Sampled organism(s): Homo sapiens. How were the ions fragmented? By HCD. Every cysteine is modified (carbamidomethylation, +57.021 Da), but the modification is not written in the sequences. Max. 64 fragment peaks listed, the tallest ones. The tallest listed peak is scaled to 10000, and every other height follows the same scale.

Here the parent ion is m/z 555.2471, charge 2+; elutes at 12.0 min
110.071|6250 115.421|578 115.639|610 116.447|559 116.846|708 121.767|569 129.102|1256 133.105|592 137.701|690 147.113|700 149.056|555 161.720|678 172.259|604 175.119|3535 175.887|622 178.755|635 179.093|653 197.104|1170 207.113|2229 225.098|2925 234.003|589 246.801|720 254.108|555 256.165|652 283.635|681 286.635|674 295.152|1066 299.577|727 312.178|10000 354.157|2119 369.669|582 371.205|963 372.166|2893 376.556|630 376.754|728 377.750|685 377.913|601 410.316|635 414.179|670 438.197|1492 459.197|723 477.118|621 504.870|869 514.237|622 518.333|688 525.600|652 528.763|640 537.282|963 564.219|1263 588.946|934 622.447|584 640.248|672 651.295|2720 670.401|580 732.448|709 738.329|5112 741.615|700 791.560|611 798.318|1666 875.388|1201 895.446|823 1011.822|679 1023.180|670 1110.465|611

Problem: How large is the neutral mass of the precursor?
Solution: First m/z − 1.00728, then × 2: 1108.480 Da.

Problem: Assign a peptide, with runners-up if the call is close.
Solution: SFHSHSDHR
Confidence in the match: secure

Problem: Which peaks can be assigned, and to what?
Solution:
mz,ion
175.119,y1
312.178,y2
514.237,y4
651.295,y5
738.329,y6
369.669,y6 2+
875.388,y7
438.197,y7 2+
372.166,b3
459.197,b4
798.318,b7
295.152,y2-NH3
354.157,b3-H2O
207.113,a2
197.104,internal HS-CO
225.098,internal HS
110.071,imm(H)

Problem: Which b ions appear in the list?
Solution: b3, b4 and b7.

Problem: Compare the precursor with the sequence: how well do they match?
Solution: The calculated m/z equals 555.2472; accordingly, the error equals -0.2 ppm.